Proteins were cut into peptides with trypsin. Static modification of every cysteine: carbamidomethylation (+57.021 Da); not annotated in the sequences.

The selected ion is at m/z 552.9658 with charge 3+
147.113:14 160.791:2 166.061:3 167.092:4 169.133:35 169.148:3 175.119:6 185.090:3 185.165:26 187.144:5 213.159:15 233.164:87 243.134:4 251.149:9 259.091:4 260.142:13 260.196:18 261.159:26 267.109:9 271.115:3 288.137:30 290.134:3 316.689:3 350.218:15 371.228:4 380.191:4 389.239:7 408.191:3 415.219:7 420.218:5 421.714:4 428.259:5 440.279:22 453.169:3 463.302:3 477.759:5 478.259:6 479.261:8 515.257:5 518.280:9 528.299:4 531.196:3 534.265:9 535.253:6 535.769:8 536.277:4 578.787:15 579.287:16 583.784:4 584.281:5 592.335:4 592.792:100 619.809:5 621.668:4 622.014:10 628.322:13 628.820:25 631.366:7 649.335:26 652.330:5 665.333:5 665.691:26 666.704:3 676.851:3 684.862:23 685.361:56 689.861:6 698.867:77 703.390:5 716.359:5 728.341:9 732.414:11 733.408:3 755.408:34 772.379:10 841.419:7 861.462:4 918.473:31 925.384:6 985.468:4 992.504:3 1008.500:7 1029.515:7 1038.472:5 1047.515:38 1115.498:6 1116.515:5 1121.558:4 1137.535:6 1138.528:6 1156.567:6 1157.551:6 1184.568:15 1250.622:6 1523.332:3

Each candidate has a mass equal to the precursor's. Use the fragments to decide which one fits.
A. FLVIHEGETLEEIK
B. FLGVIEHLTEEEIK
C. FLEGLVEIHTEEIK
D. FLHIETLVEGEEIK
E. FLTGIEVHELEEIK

Answer: A

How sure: secure
Marked peaks: 147.113 y1, 185.165 int LV-CO, 213.159 int LV, 233.164 a2, 243.134 int LE, 251.149 int IH, 259.091 int EE, 260.196 y2, 261.159 b2, 267.109 int HE, 350.218 int VIH, 371.228 y3-H2O, 380.191 int IHE, 389.239 y3, 453.169 int HEGE, 463.302 int LVIH, 479.261 int VIHE, 515.257 y9-H2O++, 518.280 y4, 583.784 y10-H2O++, 584.281 y10-NH3++, 592.792 y10++, 631.366 y5, 649.335 y11++, 689.861 y12-H2O++, 698.867 y12++, 732.414 y6, 755.408 y13++, 861.462 y7, 918.473 y8, 1029.515 y9-H2O, 1047.515 y9, 1184.568 y10